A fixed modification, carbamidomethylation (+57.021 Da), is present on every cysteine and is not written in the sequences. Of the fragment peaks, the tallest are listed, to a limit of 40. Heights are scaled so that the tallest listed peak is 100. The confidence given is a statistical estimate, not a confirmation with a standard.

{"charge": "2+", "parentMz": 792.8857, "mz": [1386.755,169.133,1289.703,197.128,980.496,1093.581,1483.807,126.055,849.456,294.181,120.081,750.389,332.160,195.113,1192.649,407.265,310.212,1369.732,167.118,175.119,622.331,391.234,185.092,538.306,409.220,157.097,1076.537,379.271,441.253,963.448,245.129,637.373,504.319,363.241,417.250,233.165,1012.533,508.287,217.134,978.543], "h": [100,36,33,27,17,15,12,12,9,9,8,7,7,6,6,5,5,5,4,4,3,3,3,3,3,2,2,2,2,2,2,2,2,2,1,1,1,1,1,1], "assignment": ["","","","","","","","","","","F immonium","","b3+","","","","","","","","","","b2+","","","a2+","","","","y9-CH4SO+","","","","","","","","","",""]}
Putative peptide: SPFIIDLAM[Oxidation]AM[Oxidation]SEK
ID confidence: about even, 60%
Next best: anything else - about even, 40%
Measured neutral mass: 1583.757 Da

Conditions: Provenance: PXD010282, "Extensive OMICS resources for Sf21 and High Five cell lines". Organisms in this study: Spodoptera frugiperda and Trichoplusia ni. Proteins were proteolysed with trypsin. Where isotope peaks gave a fragment's charge, it was converted to its singly charged m/z.